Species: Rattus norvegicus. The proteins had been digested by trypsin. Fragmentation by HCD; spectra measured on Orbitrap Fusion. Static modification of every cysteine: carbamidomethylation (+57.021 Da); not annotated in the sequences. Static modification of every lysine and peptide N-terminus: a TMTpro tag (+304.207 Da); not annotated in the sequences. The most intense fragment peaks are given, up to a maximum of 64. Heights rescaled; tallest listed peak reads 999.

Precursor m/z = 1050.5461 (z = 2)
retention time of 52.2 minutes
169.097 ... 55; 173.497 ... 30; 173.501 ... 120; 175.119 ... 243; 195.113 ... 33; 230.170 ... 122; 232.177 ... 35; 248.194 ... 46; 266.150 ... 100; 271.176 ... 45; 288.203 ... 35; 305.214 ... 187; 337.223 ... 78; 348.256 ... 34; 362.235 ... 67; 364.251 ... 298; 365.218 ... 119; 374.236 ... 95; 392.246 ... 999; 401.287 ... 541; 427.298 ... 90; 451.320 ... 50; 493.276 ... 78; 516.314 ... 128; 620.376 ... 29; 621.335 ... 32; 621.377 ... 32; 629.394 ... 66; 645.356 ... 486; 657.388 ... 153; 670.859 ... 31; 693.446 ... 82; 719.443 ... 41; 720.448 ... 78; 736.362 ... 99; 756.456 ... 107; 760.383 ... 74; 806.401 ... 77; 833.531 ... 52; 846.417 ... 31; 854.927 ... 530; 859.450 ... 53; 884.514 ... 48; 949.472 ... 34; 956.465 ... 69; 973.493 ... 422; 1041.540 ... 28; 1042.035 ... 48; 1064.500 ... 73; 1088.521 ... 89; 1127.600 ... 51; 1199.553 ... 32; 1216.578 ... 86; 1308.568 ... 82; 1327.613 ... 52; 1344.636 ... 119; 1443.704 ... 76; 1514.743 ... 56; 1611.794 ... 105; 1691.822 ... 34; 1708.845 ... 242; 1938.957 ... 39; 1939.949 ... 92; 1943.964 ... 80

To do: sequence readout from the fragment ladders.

Precursor (2+) at m/z 1050.5461: neutral mass 2099.078 Da.

y ladder as read from the C-terminus, with water plus a proton (19.018) as the base:
y1 175.119: +156.101 = R
y2 288.203: +113.084 = L/I
y3 401.287: +113.084 = L/I
y4 516.314: +115.027 = D
y5 645.356: +129.042 = E
y6 760.383: +115.027 = D
y7 859.450: +99.067 = V
y8 973.493: +114.043 = N
y9 1088.521: +115.028 = D
y10 1216.578: +128.057 = Q
y11 1344.636: +128.058 = Q
y12 1443.704: +99.068 = V
y13 1514.743: +71.039 = A
y14 1611.794: +97.051 = P
y15 1708.845: +97.051 = P
Final y -> MH+: 391.24 = S with the terminal +304.21

b ions: N-terminus first, starting mass one proton (1.007):
b1 392.246: +391.239 = S with the terminal +304.21
b ion 657.388: +265.142 = residues not identified by this step
b ion 756.456: +99.068 = V
b ion 884.514: +128.058 = Q
b ion 1127.600: +243.086 = possibly D + Q, or E + N, or G + W

It matches SPPAVQQDNVDEDLIR, which is 2099.082 Da by calculation. These steps cannot tell L from I.

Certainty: 99%
Peak annotations: 169.097 is internal PA, 175.119 is y1, 195.113 is internal PP, 266.150 is internal PPA, 271.176 is y2-NH3, 288.203 is y2, 305.214 is cleaved tag, 364.251 is a1, 365.218 is internal PPAV, 392.246 is b1, 401.287 is y3, 493.276 is internal PPAVQ, 516.314 is y4, 621.335 is internal PPAVQQ, 629.394 is a4, 645.356 is y5, 657.388 is b4, 756.456 is b5, 760.383 is y6, 806.401 is y14 2+, 846.417 is y15-NH3 2+, 854.927 is y15 2+, 859.450 is y7, 884.514 is b6, 956.465 is y8-NH3, 973.493 is y8, 1041.540 is precursor-H2O 2+, 1042.035 is precursor-NH3 2+, 1088.521 is y9, 1127.600 is b8, 1199.553 is y10-NH3, 1216.578 is y10, 1327.613 is y11-NH3, 1344.636 is y11, 1443.704 is y12, 1514.743 is y13, 1611.794 is y14, 1691.822 is y15-NH3, 1708.845 is y15